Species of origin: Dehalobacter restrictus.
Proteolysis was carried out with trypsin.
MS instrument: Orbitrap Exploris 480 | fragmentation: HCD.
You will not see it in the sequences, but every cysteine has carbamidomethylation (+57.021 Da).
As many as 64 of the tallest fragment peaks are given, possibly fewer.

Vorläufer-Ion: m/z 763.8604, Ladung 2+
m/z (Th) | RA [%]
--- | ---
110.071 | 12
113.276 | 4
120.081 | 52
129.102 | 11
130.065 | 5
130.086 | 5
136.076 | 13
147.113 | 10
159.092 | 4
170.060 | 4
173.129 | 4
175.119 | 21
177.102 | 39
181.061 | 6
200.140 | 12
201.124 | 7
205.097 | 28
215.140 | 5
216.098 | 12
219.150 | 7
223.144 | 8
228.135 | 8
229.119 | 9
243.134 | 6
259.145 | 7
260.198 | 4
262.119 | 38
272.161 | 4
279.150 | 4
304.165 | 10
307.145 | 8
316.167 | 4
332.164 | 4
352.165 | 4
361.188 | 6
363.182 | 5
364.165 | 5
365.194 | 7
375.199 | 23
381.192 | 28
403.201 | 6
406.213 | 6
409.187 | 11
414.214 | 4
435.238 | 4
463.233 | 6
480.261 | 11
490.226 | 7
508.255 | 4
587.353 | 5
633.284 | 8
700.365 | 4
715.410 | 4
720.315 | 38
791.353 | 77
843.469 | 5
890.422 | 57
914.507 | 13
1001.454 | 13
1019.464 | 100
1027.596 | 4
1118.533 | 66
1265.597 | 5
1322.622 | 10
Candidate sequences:
#1 GFGFVEVASE(me)DAER 85%
Modified residues: methylation on E10 | Monoisotopic mass: 1525.7049 Da | Species: Dehalobacter restrictus | Neutral mass: 1525.706 Da
Assigned peaks: 1019.464 (y(9)), 791.353 (y(7)), 1118.533 (y(10)), 890.422 (y(8)), 120.081 (immonium F), 177.102 (a(2)), 262.119 (b(3)), 720.315 (y(6)), 205.097 (b(2)), 381.192 (a(4)), 375.199 (y(3)), 175.119 (y(1)), 1001.454 (y(9)-H2O), 409.187 (b(4)), 480.261 (a(5)), 304.165 (y(2)), 1322.622 (y(12)), 229.119 (internal VE), 633.284 (y(5)), 201.124 (internal VE-CO), 490.226 (y(4)), 1265.597 (y(11)), 352.165 (internal FGF), 508.255 (b(5))